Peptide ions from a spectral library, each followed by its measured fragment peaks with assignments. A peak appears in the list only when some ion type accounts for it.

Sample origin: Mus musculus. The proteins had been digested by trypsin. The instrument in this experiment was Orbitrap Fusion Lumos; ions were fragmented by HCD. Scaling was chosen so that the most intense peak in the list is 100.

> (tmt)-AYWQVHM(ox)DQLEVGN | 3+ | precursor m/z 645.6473
133.060	41	y1+
136.075	8	Imm-Y
157.097	4	internal VG
159.091	28	Imm-W
173.055	40	y2-NH3+
190.082	24	y2+
201.123	6	internal EV-CO
229.118	3	internal EV
230.170	30	tag ion
243.133	4	internal LE
263.069	3	internal M(ox)D
273.212	4	a1+
289.150	4	y3+
301.207	13	b1+
391.128	6	internal M(ox)DQ
400.128	5	internal HM(ox)D
436.275	4	a2+
464.270	16	b2+
507.771	29	b6++
528.186	4	internal HM(ox)DQ
581.289	11	b7++
622.355	5	a3+
638.803	34	b8++
650.350	22	b3+
693.829	4	b9-H2O++
702.832	44	b9++
750.414	10	a4+
759.375	7	b10++
778.408	86	b4+
823.897	3	b11++
849.482	11	a5+
877.476	100	b5+
986.540	5	a6+
1014.536	13	b6+
Confidence: 0.99

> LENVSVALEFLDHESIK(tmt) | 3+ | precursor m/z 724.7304
120.081	11	Imm-F
157.133	13	internal AL-CO
159.113	13	internal VS-CO
169.097	9	internal VS-H2O
185.128	16	internal AL
186.124	39	internal NV-CO
187.108	20	internal VS
214.119	18	internal NV
215.139	66	a2+
226.082	16	internal EN-H2O
230.170	17	tag ion
239.114	4	internal HE-CO
243.134	82	b2+
244.093	20	internal EN
249.123	6	internal EF-CO
253.093	9	internal DH
258.145	30	internal SVA
267.109	10	internal HE
268.166	5	internal VSV-H2O
277.119	8	internal EF
283.140	15	internal NVS-H2O
284.197	4	internal VAL
286.176	4	internal VSV
301.151	6	internal NVS
314.171	18	internal ALE
343.161	4	internal ENV
353.219	4	y4++
357.177	52	b3+
371.229	8	internal SVAL
376.187	4	internal FLD
376.276	65	y1+
382.136	6	internal DHE
390.203	8	internal LEF
421.751	22	y5++
428.251	8	a4+
456.246	5	b4+
461.240	7	internal ALEF
470.259	6	y6-H2O++
479.264	12	y6++
489.360	27	y2+
495.220	4	internal LDHE
513.245	4	internal FLDH
526.801	4	y7-H2O++
535.806	8	y7++
558.382	5	y3-H2O+
576.392	100	y3+
600.336	5	y8-H2O++
609.340	25	y8++
664.856	8	y9-H2O++
673.861	14	y9++
687.424	10	y4-H2O+
705.435	80	y4+
730.404	22	y10++
756.917	6	y11-H2O++
765.922	33	y11++
815.456	13	y12++
842.493	92	y5+
849.968	5	y13-H2O++
858.973	26	y13++
908.505	6	y14++
939.509	6	y6-H2O+
957.520	81	y6+
1052.595	5	y7-H2O+
1070.604	45	y7+
1217.672	43	y8+
1328.703	11	y9-H2O+
1346.714	31	y9+
1459.799	13	y10+
1530.834	14	y11+
Confidence: 0.99